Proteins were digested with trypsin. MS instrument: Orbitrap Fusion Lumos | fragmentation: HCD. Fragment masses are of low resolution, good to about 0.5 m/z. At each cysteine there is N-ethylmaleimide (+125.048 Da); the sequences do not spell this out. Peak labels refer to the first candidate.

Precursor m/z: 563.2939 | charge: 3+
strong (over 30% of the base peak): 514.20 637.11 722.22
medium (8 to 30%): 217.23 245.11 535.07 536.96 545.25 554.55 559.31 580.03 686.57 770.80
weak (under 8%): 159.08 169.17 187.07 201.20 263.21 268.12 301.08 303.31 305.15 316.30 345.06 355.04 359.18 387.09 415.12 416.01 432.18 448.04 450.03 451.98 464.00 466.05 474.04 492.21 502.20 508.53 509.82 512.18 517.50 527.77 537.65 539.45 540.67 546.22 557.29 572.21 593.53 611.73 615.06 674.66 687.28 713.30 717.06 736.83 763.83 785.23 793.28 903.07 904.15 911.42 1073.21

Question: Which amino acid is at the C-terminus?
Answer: Arginine, written R.

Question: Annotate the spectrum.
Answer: 466.05 y4, 580.03 y5 +N, 536.96 y9 2+, 637.11 y11 2+ +SL, 686.57 y12 2+ +V, 722.22 y13 2+ +A, 770.80 y14 2+ +P, 514.20 y14 3+, 245.11 b2 +FP, 415.12 b4 +AV, 502.20 b5 +S, 785.23 b8 +LGL, 554.55 b10 2+ +WH, 611.73 b11 2+ +N, 217.23 a2, 159.08 W immonium

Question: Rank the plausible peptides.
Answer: {"FPAVSLGLWHNFGSR": 0.99}

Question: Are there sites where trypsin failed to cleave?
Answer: Missed sites: 0.

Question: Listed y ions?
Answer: y4, y5, y9, y11, y12, y13 and y14.